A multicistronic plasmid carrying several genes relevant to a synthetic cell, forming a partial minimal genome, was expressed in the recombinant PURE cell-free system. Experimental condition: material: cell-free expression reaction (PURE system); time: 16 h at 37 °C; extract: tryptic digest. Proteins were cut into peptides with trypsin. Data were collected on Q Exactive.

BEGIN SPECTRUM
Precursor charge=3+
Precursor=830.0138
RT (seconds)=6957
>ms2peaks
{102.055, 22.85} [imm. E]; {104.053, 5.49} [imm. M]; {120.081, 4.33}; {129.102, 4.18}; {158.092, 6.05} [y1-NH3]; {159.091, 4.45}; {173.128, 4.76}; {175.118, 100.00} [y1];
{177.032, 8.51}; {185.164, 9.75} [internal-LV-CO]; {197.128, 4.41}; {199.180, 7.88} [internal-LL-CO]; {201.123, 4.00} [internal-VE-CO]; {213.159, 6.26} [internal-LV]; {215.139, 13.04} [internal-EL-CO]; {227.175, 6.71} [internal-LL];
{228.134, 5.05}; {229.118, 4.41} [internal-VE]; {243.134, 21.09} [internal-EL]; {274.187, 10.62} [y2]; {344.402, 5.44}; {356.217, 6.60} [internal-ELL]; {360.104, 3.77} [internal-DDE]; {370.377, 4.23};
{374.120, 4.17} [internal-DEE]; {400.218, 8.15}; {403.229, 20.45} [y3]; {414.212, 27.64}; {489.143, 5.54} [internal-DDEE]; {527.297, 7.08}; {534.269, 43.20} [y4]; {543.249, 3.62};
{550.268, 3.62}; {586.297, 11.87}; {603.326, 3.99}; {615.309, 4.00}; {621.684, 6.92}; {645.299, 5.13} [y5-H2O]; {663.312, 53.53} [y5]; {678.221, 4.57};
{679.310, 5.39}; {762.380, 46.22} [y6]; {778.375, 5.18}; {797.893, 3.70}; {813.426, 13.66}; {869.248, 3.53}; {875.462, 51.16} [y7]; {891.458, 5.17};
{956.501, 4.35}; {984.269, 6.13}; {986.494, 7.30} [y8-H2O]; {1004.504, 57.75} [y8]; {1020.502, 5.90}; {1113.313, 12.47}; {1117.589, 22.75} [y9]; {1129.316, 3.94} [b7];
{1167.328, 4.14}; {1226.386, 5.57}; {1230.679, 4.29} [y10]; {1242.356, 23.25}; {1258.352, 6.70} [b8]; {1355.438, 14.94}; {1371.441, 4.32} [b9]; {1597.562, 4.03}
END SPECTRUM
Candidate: C(gsh)DM(ox)VDDEELLELVEMEVR (strong)
Precursor error: +1.4 ppm
Intensity explained: 70%
From protein: Elongation factor Tu (tufA, P0A6N3)
Protein positions: 138-155
Precursor neutral mass: 2487.020 Da
Residues whose order the peaks leave open: C1-E7